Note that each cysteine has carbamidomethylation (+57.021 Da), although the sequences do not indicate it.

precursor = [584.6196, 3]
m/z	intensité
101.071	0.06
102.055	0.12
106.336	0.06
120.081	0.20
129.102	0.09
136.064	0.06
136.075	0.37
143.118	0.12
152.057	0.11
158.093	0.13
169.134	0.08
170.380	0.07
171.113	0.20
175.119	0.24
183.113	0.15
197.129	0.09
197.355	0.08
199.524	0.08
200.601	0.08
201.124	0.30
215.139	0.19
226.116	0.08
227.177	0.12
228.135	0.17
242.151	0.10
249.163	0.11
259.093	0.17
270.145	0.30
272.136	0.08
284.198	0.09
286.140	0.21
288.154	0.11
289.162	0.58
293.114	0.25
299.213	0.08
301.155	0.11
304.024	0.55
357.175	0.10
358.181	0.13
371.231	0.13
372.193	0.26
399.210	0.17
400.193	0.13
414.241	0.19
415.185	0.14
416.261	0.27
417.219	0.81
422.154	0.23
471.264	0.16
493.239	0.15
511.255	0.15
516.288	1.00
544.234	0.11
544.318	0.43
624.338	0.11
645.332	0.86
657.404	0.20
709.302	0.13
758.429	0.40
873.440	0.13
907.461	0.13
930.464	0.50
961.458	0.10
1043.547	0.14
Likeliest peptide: SSLYEEIGDIEVQGGR (0.98)
Modifications: none
Calculated monoisotopic mass: 1750.8374 Da
Share of listed intensity explained: 60%
Bonds covered: 9 of 15
Protein match: 3-phosphoshikimate 1-carboxyvinyltransferase (aroA, A0AAI8MMA3)
Residues: 293-308
Organism: Helicobacter cinaedi
Peaks accounted for: Imm-Q 101.071, Imm-E 102.055, Imm-Y 136.075, internal IG-CO 143.118, y1-NH3 158.093, internal IG 171.113, y1 175.119, internal SL-H2O 183.113, y4-NH3²⁺ 200.601, internal SL 201.124, internal VQ 228.135, internal EE 259.093, b3-H2O 270.145, y3-NH3 272.136, internal IGD 286.140, b3 288.154, y3 289.162, internal YE 293.114, internal EVQ 357.175, y4-H2O 399.210, y4-NH3 400.193, internal EIGD 415.185, y4 417.219, internal YEE 422.154, y5 516.288, y6 645.332, b6 709.302, y8 873.440, y9 930.464, y10 1043.547

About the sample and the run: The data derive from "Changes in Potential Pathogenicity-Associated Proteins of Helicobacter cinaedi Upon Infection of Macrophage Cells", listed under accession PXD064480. Sample species: Helicobacter cinaedi CCUG 18818 = ATCC BAA-847. The sample: strain: ATCC BAA-847. Protein cleavage by trypsin. Note that the instrument was Q Exactive HF.